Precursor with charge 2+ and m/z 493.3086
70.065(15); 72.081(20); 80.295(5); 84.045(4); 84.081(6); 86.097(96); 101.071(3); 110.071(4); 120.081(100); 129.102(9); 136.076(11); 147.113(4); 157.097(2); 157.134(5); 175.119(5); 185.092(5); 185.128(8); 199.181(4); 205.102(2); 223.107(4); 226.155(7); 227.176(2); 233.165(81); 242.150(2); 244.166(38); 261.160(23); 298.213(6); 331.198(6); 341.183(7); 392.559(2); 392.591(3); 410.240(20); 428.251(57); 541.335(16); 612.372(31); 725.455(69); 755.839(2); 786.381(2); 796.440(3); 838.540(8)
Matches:
- FLLALPSPK: near certain, 99%
Modified residues: none | Mass error: +1.9 ppm | Intensity explained: 89% | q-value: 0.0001 | Protein: Neuropeptide-Like Protein (G4VD53) | Measured neutral mass: 984.603 Da | Residues the ladder does not order: none
Fragment annotation: 70.065 -> imm P, 84.081 -> imm K-NH3, 86.097 -> imm L/I, 120.081 -> imm F, 129.102 -> y(1)-H2O, 147.113 -> y(1), 157.097 -> internal PS-CO, 157.134 -> internal LA-CO, 185.092 -> internal PS, 185.128 -> internal LA, 199.181 -> internal LL-CO, 226.155 -> y(2)-H2O, 227.176 -> internal LL, 233.165 -> a(2), 244.166 -> y(2), 261.160 -> b(2), 298.213 -> internal LLA, 331.198 -> y(3), 410.240 -> y(4)-H2O, 428.251 -> y(4), 541.335 -> y(5), 612.372 -> y(6), 725.455 -> y(7), 838.540 -> y(8)

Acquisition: Biological source: Schistosoma mansoni. The study maps the proteins of the esophagus and gut of adult Schistosoma mansoni to find vaccine candidates targeted by protective immunity. Dissected esophageal fragments and male heads were compared by shotgun proteomics with the posterior third of the male body, used as a reference proteome for relative quantification. Conditions of this sample: material: esophageal fragment; time: adult, 45 days after mouse infection. Protein digestion was performed with trypsin.